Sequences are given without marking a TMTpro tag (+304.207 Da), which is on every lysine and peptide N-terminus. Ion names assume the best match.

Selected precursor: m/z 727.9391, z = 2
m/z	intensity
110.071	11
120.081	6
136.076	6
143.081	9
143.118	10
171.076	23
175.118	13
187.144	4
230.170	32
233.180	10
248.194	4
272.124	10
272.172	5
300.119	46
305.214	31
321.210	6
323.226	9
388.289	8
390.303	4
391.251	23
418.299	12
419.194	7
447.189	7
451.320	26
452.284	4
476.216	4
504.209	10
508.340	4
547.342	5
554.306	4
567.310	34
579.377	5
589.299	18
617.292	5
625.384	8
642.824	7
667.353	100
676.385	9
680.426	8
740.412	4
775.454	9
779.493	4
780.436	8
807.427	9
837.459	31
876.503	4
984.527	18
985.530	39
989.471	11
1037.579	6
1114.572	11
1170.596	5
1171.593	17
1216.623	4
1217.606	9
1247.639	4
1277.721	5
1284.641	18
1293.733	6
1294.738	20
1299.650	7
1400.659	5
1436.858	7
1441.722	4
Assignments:
305.214 tag ion
390.303 a1
418.299 b1
451.320 y1
547.342 b2
579.377 y3
676.385 b3
680.426 y4
775.454 b4
779.493 y5
876.503 b5
1037.579 y7
Leading candidate: LEEVTGAK
Chance of being right: 0.90
Next best: n/a
Precursor mass error: -0.1 ppm
Intensity explained: 15%
Backbone bonds with an ion: 6 of 7
From protein: 2-(3-amino-3-carboxypropyl)histidine synthase subunit 2 (Dph2, Q9CR25)
Protein positions: 69-76

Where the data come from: Sample origin: Mus musculus. Protease used: trypsin. Run on Orbitrap Fusion Lumos.